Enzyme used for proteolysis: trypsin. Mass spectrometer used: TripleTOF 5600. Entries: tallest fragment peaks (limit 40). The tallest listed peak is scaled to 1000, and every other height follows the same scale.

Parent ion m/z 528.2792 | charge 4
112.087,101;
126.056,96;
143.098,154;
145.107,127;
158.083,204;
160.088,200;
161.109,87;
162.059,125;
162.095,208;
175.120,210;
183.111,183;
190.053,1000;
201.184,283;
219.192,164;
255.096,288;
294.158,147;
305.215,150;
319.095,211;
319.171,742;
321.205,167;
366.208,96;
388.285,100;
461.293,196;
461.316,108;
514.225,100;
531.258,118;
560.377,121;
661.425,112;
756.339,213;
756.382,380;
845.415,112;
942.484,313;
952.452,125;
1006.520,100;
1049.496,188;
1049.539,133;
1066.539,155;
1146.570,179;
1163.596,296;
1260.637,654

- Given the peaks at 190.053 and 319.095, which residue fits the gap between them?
  Observed difference: 129.042. Matching residue: glutamate (E). Residue mass: 129.043.

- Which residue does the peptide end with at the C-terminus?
  Arginine (R).

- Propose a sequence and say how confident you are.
  (ac)-M(ox)EVK(itraq8)PPPGRPQPDSGR
Chance of being right: 0.99

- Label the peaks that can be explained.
  y1 175.120, y3 319.171, y3^2 160.088, y5 531.258, y10 1066.539, y11 1163.596, y12 1260.637, b1 190.053, b2 319.095, y5-17 514.225, y9-17 952.452, y10-17 1049.496, y11-17 1146.570, b2-64 255.096, a1 162.059, imm(R-17) 112.087

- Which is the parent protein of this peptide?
  RRM domain-containing protein (HNRNPA3, A0ABI7ZHC8), residues 1 to 16.

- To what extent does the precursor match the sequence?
  By calculation the m/z is 528.2809, which means an error of -3.2 ppm.

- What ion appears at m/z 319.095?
  The signal at m/z 319.095 corresponds to b2, namely the first 2 residues (ME), charge 1+.

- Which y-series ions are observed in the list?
  y1, y3, y5, y10, y11 and y12.